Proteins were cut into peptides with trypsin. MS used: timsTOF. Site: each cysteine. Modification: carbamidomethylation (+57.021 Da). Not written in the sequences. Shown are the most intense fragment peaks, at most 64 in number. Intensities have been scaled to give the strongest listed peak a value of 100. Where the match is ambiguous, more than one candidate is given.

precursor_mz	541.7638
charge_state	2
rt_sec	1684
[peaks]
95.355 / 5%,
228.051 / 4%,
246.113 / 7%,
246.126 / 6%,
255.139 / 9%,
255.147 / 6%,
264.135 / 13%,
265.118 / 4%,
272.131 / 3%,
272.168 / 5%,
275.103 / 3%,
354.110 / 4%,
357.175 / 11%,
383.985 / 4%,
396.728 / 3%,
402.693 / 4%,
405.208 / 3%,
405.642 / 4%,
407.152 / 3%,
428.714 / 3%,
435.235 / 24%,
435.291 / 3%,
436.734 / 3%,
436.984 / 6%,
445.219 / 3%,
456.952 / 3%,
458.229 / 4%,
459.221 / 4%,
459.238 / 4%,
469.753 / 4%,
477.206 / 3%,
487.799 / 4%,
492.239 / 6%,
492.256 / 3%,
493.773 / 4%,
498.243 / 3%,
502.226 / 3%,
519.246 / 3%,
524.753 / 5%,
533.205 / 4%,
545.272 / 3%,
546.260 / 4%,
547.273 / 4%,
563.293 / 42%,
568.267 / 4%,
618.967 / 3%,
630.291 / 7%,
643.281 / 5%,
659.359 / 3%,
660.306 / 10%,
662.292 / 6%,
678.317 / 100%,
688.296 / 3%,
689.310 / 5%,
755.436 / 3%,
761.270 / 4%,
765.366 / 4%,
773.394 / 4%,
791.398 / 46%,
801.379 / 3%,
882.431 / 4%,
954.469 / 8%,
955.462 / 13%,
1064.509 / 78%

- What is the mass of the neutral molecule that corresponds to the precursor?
  (m/z − 1.00728) × 2 = 1081.513 Da.

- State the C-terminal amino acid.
  Arginine, R.

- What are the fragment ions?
  y2 at 272.168, y3 at 435.235, y4 at 563.293, y5 at 678.317, y6 at 791.398, y7 at 954.469, b3 at 405.208, y2-NH3 at 255.147, y4-NH3 at 546.260, y5-H2O at 660.306, y6-H2O at 773.394, b2-NH3 at 275.103, b4-H2O at 502.226, b5-H2O at 630.291, a2 at 264.135, internal LDQ at 357.175, internal DQY at 407.152

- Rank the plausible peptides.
  QYLDQYPR - 0.99

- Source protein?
  Zona occludens protein 1 (TJP1, A0AAA9S4Y0), residues 1275 to 1282.

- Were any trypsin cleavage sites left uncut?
  None.

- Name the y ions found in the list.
  y2, y3, y4, y5, y6 and y7.